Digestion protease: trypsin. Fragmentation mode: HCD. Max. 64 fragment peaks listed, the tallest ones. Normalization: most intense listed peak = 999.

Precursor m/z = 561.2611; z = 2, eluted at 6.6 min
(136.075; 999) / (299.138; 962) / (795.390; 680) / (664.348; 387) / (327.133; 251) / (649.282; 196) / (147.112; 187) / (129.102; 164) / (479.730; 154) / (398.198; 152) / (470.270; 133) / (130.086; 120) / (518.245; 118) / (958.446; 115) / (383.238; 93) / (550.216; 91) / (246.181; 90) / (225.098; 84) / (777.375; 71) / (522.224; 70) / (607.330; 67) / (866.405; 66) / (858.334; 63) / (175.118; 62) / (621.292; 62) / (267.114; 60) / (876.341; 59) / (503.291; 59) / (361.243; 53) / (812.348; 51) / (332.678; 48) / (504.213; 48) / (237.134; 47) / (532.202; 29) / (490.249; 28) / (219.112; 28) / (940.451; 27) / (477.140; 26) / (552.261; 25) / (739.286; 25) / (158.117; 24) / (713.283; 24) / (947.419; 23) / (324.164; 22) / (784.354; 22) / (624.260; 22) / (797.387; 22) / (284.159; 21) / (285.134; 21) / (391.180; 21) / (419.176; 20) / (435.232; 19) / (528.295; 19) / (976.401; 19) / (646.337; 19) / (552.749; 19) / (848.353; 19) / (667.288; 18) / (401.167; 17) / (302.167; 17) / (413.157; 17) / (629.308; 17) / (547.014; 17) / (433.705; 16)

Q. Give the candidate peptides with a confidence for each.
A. YYMGHSHVK
Probability correct: 99%
Other contenders: none in contention

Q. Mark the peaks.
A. y1 = 147.112, y2 = 246.181, y3 = 383.238, y4 = 470.270, y5 = 607.330, y6 = 664.348, y6(2+) = 332.678, y7 = 795.390, y7(2+) = 398.198, y8 = 958.446, y8(2+) = 479.730, b2 = 327.133, b6 = 739.286, b7 = 876.341, y1-H2O = 129.102, y1-NH3 = 130.086, y6-H2O = 646.337, y6-NH3(2+) = 324.164, y7-H2O = 777.375, y8-H2O = 940.451, b7-H2O = 858.334, a2 = 299.138, a7 = 848.353, precursor-H2O(2+) = 552.261, precursor-NH3(2+) = 552.749, HS internal = 225.098, HV internal = 237.134, MGHS internal = 413.157, GHSH internal = 419.176, Imm-Y = 136.075